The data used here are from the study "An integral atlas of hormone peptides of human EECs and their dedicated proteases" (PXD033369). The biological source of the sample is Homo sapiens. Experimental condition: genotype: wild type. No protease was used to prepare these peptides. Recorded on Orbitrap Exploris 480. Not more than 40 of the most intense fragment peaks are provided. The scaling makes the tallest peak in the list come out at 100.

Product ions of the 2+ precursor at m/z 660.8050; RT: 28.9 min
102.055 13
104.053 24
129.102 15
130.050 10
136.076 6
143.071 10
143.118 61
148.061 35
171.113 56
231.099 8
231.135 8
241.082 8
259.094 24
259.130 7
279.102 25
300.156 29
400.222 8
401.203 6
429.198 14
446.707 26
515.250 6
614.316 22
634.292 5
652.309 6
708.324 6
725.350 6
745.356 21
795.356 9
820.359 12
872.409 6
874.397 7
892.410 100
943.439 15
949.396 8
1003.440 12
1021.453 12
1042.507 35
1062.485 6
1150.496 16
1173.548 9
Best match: AVEEPSSKDVME
Confidence: secure, 99%
Calculated mass: 1319.5915 Da
Cleavages seen: 8 of 11
Protein's organism: Homo sapiens
Order not shown by the fragments: A1-V2, S7-D9
Identified fragments: 102.055 imm(E), 104.053 imm(M), 130.050 y1-H2O, 143.118 a2, 148.061 y1, 171.113 b2, 231.099 internal EE-CO, 241.082 internal EE-H2O, 259.094 internal EE, 279.102 y2, 300.156 b3, 400.222 internal PSSK, 401.203 a4, 429.198 b4, 446.707 y8++, 515.250 internal PSSKD, 614.316 internal PSSKDV, 708.324 y6, 795.356 y7, 874.397 y8-H2O, 892.410 y8, 943.439 b9, 1003.440 y9-H2O, 1021.453 y9, 1042.507 b10, 1150.496 y10, 1173.548 b11